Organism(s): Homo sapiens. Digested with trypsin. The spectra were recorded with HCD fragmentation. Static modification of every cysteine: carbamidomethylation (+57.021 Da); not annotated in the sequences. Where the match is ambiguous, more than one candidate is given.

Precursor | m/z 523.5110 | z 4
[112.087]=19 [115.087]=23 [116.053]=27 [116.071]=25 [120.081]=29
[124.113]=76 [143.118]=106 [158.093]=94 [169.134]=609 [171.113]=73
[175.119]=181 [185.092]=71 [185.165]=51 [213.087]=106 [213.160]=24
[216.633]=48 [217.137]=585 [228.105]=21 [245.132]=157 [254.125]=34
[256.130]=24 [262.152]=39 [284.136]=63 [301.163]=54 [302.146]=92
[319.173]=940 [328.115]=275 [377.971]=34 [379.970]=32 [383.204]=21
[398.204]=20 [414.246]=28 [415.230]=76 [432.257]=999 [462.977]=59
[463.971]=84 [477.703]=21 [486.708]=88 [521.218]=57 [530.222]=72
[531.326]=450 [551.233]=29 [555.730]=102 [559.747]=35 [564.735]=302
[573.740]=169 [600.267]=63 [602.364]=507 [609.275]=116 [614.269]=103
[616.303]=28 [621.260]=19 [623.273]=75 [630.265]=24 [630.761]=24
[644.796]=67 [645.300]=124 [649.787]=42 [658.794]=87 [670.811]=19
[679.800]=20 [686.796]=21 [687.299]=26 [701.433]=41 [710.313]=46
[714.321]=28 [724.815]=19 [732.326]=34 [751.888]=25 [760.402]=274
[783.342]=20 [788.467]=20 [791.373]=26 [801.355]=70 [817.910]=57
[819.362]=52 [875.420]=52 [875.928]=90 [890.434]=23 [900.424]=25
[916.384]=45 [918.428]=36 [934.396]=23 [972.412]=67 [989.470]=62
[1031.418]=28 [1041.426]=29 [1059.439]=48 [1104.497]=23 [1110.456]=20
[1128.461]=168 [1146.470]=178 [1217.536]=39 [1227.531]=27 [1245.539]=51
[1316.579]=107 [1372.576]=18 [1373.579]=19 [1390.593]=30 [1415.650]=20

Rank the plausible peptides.
#1 IMPDDPERFDSSVAVLGSR 0.99

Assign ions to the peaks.
175.119 → y1+
262.152 → y2+
319.173 → y3+
432.257 → y4+
216.633 → y4++
531.326 → y5+
602.364 → y6+
701.433 → y7+
788.467 → y8+
760.402 → y14++
817.910 → y15++
875.420 → y16++
616.303 → y17+++
989.470 → y18++
245.132 → b2+
1390.593 → b12+
158.093 → y1-NH3+
301.163 → y3-H2O+
302.146 → y3-NH3+
414.246 → y4-H2O+
415.230 → y4-NH3+
751.888 → y14-NH3++
1372.576 → b12-H2O+
1373.579 → b12-NH3+
686.796 → b12-H2O++
217.137 → a2+
143.118 → VA-CO internal
171.113 → VA internal
185.092 → PD-CO internal
185.165 → VL-CO internal
213.087 → PD internal
213.160 → VL internal
328.115 → PDD internal
383.204 → PER internal
645.300 → PERFD internal
710.313 → PDDPER internal
112.087 → imm(R-NH3)
120.081 → imm(F)
687.299 → b12-H2O++ iso1
875.928 → y16++ iso1

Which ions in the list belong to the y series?
y1, y2, y3, y4, y5, y6, y7, y8, y14, y15, y16, y17 and y18.

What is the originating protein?
E3 ubiquitin-protein ligase TRIM69 (TRIM69, Q86WT6), residues 353 to 371.

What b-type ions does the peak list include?
b2 and b12.

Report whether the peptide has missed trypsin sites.
The chain stayed uncut after R8, which makes 1.